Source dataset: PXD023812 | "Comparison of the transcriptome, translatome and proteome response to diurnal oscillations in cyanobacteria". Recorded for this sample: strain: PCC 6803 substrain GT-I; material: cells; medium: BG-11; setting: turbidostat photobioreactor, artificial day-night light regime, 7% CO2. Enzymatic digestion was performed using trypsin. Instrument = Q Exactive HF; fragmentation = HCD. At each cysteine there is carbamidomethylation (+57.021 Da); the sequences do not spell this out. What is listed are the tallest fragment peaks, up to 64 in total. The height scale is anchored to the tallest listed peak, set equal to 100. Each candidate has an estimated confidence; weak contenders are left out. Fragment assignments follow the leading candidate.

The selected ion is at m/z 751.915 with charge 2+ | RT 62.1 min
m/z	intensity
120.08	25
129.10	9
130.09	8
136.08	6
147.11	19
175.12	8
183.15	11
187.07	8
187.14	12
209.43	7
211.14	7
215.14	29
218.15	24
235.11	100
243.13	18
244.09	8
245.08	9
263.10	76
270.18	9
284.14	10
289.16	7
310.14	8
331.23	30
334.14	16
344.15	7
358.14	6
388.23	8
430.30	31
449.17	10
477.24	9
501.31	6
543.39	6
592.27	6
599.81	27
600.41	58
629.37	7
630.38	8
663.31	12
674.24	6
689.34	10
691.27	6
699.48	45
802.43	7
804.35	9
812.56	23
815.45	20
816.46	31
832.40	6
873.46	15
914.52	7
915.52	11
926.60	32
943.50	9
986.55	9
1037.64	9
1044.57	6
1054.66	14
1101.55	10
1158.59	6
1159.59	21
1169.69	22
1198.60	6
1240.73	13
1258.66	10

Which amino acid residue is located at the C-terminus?
K (lysine).

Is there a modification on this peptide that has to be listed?
No reportable modification.

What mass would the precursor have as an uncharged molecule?
The value is 1501.815 Da, the product of (m/z − 1.00728) and 2.

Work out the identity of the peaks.
120.08 → imm. F
129.10 → y1-H2O
130.09 → y1-NH3
147.11 → y1
187.07 → AD internal
218.15 → y2
235.11 → a2
244.09 → DQ internal
263.10 → b2
270.18 → LVG internal
331.23 → y3
334.14 → b3
358.14 → DQN internal
430.30 → y4
449.17 → b4
543.39 → y5
600.41 → y6
674.24 → b6-NH3
691.27 → b6
699.48 → y7
804.35 → b7
812.56 → y8
926.60 → y9
1037.64 → y10-NH3
1054.66 → y10
1169.69 → y11
1240.73 → y12

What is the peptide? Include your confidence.
DFADQNLVGIVLAK
Conf.: 0.99
Next best: none
Apparently also in the isolation window: ELVDEVWQIVNR [z=2] - y1 175.12, b2 243.13, y2 289.16, y3 388.23, y4 501.31, y5 629.37, y6 815.45, y7 914.52, y9 1158.59